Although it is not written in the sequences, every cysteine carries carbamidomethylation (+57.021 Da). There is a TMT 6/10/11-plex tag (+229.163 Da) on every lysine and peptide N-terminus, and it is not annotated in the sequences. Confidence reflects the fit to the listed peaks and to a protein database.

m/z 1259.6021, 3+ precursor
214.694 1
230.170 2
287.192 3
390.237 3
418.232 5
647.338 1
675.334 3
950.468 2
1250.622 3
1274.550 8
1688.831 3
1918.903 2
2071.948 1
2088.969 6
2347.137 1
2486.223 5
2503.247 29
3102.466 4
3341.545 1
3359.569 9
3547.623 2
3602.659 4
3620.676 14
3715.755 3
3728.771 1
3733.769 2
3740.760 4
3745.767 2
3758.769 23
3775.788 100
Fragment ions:
- y10, 950.468
- y13 +SGR, 1250.622
- y20, 1918.903
- y22 +P(ox)G, 2088.969
- y24 +GK, 2503.247
- y31, 3102.466
- y34 +P(ox)GS, 3359.569
- b1 +G, 287.192
- b2 +M, 418.232
- b5 +P(ox)GS, 675.334
- b12, 1274.550
- b14 +GK, 1688.831
- b35, 3602.659
- y22-NH3, 2071.948
- y24-NH3, 2486.223
- y34-H2O, 3341.545
- a2, 390.237
- a5, 647.338
- intact tag, 230.170
Top candidate: GMP(ox)GSP(ox)GGP(ox)GSDGKP(ox)GPP(ox)GSQGESGRP(ox)GPP(ox)GPSGPR
Confidence in the match: low, 40%
Also possible: another sequence or form [low, 60%]
Measured neutral mass: 3775.784 Da

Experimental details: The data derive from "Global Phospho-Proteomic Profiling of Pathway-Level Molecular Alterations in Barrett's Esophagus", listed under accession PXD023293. The sample material stems from Homo sapiens. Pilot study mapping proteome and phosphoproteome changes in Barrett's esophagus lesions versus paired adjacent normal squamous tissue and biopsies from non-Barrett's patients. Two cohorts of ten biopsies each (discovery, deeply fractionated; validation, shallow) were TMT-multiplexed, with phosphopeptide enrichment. The protease used was trypsin. Analysis was carried out on Q Exactive HF-X. Multiply charged fragments may be listed at their singly charged m/z, since the data were charge-deconvoluted.